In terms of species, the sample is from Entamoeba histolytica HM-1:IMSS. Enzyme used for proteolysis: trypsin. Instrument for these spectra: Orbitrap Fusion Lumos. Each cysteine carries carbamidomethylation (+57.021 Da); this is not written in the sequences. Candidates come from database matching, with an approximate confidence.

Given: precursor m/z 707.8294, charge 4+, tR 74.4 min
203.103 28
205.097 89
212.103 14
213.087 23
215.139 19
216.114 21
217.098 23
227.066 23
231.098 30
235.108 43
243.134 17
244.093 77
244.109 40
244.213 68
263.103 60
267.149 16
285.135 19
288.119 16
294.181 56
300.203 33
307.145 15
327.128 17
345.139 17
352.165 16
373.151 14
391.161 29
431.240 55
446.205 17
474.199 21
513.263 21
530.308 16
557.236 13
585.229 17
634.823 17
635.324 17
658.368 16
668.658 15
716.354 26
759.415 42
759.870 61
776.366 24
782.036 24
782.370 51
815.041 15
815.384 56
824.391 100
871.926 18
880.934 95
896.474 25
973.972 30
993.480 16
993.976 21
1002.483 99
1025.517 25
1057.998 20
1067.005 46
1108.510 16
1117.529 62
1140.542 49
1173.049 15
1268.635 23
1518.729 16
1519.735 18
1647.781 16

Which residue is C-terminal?
Lysine (K).

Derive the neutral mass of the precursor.
2827.288 Da, where the mass equals 4 times (m/z − 1.00728).

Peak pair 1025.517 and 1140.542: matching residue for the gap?
The interval measures 115.025 and matches aspartate (D), residue mass 115.027.

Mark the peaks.
y2 +FK 294.18 | y3 +H 431.24 | y4 +V 530.31 | y5 +Q 658.37 | y6 +T 759.42 | y7 +H 896.47 | y8 +E 1025.52 | y8++ 513.26 | y9 +D 1140.54 | y10 +K 1268.64 | y10++ 634.82 | y11++ +Y 716.35 | y12 +S 1518.73 | y12++ 759.87 | y13 +E 1647.78 | y13++ 824.39 | y14++ +I 880.93 | y15++ +W 973.97 | y16++ +G 1002.48 | y16+++ 668.66 | y17++ +E 1067.01 | y18++ +T 1117.53 | b2 +GF 205.10 | b3 +F 352.17 | y13-H2O++ 815.38 | y14-H2O++ 871.93 | y16-H2O++ 993.48 | y16-NH3++ 993.98 | y17-H2O++ 1058.00 | y19-NH3++ 1173.05 | internal TE-CO 203.10 | internal TE-H2O 213.09 | internal IE-CO 215.14 | internal GW-CO 216.11 | internal TE 231.10 | internal FD-CO 235.11 | internal IE 243.13 | internal DQ 244.09 | internal GW 244.11 | internal FD 263.10 | internal HF 285.14 | internal TEG 288.12 | internal DQT-H2O 327.13 | internal DQT 345.14 | internal EGW 373.15 | internal FDQ 391.16 | internal TEGW 474.20 | y10++ 13C 635.32 | y12 13C 1519.74

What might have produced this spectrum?
GFFDQTEGWIESYKDEHTQVHFK
Assignment confidence: 99%

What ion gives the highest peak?
m/z 824.391, ion y13++, the last 13 residues (ESYKDEHTQVHFK), charge 2+.